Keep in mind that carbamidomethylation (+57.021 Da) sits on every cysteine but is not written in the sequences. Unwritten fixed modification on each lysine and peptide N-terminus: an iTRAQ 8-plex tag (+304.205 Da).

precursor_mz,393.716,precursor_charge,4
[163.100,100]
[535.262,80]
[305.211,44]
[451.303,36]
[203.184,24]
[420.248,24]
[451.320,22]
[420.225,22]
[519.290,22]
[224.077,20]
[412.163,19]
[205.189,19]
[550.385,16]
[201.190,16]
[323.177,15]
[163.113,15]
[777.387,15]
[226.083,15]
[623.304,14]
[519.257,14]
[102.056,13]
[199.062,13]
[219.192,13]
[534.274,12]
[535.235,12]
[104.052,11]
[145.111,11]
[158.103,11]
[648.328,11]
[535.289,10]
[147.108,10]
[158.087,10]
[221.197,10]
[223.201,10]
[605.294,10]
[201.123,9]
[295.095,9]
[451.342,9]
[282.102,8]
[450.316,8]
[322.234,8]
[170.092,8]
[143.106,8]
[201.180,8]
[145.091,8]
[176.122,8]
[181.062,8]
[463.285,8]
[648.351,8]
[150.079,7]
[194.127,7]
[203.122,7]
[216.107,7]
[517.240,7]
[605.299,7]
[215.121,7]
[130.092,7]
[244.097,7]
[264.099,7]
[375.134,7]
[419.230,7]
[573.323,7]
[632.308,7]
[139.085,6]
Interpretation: DDIENMVK
Chance of being right: 99%
Close rivals: none close
Mods: only the fixed ones | Matched intensity: 25% | Cleavages seen: 6 of 7 | Organism: Felis catus | Neutral mass: 1570.835 Da | Residues whose order the peaks leave open: N5-M6
Identified fragments: 535.26 -> b2; 305.21 -> intact tag; 420.25 -> b1; 451.32 -> y1; 550.39 -> y2; 777.39 -> b4; 102.06 -> Imm-E; 104.05 -> Imm-M; 648.35 -> b3

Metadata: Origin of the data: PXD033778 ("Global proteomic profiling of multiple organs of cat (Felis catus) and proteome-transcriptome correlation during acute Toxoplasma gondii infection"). This sample is of Felis catus origin. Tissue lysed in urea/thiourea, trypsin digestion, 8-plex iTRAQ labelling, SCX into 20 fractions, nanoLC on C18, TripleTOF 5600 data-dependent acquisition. Digest: trypsin. Acquired on TripleTOF 5600.